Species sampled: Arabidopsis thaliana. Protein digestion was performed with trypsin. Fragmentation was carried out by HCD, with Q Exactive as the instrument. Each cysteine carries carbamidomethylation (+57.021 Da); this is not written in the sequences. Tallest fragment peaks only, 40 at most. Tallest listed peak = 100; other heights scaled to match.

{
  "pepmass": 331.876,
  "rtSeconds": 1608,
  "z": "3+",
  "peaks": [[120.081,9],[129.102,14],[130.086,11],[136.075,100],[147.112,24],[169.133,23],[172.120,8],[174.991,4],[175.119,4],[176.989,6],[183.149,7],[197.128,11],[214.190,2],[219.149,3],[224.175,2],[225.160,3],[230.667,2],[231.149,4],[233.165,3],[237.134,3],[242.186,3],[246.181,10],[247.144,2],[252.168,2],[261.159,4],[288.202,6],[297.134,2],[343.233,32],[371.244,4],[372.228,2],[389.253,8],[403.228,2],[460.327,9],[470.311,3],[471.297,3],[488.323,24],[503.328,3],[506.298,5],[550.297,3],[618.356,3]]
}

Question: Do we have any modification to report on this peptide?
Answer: No, there is none to report.

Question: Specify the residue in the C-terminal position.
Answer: It is lysine (K).

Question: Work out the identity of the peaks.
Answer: 147.112 [y1] | 246.181 [y2] | 343.233 [y3] | 172.120 [y3²⁺] | 506.298 [y4] | 242.186 [b2] | 389.253 [b3] | 488.323 [b4] | 129.102 [y1-H2O] | 130.086 [y1-NH3] | 224.175 [b2-H2O] | 225.160 [b2-NH3] | 371.244 [b3-H2O] | 372.228 [b3-NH3] | 470.311 [b4-H2O] | 471.297 [b4-NH3] | 214.190 [a2] | 460.327 [a4] | 169.133 [int. PV-CO] | 197.128 [int. PV] | 219.149 [int. FV-CO] | 233.165 [int. LF-CO] | 247.144 [int. FV] | 261.159 [int. LF] | 120.081 [imm(F)] | 136.075 [imm(Y)]

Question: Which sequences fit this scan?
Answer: KLFVYPVK
Match confidence: very strong

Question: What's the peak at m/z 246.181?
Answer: The ion at m/z 246.181 is y2, corresponding to the last 2 residues (VK), charge 1+.